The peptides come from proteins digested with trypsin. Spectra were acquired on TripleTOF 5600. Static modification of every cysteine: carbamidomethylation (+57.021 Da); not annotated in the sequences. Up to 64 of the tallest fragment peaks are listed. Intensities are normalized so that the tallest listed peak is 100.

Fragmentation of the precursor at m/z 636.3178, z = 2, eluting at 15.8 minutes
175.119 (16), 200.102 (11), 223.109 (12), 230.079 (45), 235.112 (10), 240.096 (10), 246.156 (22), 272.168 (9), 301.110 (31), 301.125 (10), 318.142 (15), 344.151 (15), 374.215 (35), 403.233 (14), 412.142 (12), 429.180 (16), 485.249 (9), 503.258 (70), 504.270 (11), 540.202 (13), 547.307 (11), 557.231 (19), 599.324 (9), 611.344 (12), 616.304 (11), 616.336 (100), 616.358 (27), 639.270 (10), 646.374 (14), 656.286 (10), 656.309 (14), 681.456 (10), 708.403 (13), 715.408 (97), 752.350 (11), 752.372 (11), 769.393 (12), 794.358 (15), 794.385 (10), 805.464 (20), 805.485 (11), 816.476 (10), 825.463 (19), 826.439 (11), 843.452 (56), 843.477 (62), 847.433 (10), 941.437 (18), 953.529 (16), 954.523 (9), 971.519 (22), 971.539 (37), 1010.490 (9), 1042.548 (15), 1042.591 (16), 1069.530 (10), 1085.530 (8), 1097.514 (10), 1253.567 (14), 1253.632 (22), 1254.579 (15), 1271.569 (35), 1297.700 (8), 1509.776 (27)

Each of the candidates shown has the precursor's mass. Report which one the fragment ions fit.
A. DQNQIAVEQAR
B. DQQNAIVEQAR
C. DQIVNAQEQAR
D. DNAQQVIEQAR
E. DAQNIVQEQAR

The answer is DNAQQVIEQAR, option D. Totals of matched b and y ions: 6 for A, 8 for B, 6 for C, 16 for D and 9 for E.

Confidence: secure
Peak annotations:
y1: 175.119
int. AQ: 200.102
b2: 230.079
y2: 246.156
b3: 301.110
y3: 374.215
b4-NH3: 412.142
b4: 429.180
y4-H2O: 485.249
y4: 503.258
b5-NH3: 540.202
b5: 557.231
y5-NH3: 599.324
y5: 616.336
b6-NH3: 639.270
b6: 656.309
y6: 715.408
b7-NH3: 752.350
b7: 769.393
y7-H2O: 825.463
y7-NH3: 826.439
y7: 843.477
y8-H2O: 953.529
y8-NH3: 954.523
y8: 971.519
y9: 1042.548
a10: 1069.530
b10: 1097.514